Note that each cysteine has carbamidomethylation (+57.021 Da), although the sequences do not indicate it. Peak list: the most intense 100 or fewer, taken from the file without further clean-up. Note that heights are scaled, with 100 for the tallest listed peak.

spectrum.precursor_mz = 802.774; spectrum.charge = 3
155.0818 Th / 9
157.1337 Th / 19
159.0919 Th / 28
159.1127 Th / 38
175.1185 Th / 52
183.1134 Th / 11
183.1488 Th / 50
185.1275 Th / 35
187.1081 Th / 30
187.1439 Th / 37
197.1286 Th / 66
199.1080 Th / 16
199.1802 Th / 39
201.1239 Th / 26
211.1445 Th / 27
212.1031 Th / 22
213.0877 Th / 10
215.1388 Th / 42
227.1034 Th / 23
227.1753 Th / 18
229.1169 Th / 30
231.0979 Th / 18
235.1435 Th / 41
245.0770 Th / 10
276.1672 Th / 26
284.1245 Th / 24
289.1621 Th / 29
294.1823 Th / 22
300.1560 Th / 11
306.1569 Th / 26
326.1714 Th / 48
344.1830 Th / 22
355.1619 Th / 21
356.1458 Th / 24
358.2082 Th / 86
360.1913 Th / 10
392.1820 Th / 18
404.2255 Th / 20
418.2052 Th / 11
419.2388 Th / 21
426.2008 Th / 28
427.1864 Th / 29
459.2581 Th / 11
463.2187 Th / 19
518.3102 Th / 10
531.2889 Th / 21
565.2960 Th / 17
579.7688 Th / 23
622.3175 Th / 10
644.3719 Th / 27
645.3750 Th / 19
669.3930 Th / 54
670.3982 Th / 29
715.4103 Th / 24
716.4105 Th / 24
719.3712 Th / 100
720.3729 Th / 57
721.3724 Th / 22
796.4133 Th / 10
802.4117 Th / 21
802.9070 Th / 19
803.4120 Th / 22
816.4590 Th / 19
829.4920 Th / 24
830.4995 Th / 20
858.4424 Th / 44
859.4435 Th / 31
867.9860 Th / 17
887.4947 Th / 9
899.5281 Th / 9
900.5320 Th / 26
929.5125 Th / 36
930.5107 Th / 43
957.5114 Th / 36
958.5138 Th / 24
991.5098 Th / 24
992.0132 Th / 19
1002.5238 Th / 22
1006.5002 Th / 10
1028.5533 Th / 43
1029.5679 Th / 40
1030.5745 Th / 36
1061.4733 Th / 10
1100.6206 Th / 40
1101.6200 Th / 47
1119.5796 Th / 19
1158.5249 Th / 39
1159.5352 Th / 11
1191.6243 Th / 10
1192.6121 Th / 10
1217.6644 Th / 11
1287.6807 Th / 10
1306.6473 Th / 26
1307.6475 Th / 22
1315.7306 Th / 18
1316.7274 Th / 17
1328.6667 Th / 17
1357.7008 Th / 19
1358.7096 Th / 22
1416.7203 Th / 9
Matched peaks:
358.2082 y3
459.2581 y4
669.3930 y6
816.4590 y7
887.4947 y8
1002.5238 y9
1315.7306 y12
215.1388 b2
344.1830 b3
197.1286 b2-H2O
326.1714 b3-H2O
187.1439 a2
670.3982 y6 iso1
1316.7274 y12 iso1
Call: LTEVMVPAHIVTLDAFPLTPNK - 99%
Modified residues: none
Chemical formula: C111H180N26O31S
Taxon: Ruegeria pomeroyi
Observed mass: 2405.300 Da

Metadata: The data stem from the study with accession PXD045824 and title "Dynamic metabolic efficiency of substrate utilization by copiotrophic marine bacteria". Organisms in this study: Alteromonas macleodii and Ruegeria pomeroyi DSS-3. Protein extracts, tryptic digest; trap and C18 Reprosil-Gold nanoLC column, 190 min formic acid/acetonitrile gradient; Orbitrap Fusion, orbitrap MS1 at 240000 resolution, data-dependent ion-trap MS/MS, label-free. Sample details: strain: DSS-3; material: cells; medium: acetate. Cleaved with trypsin. Acquisition was done on Orbitrap Fusion.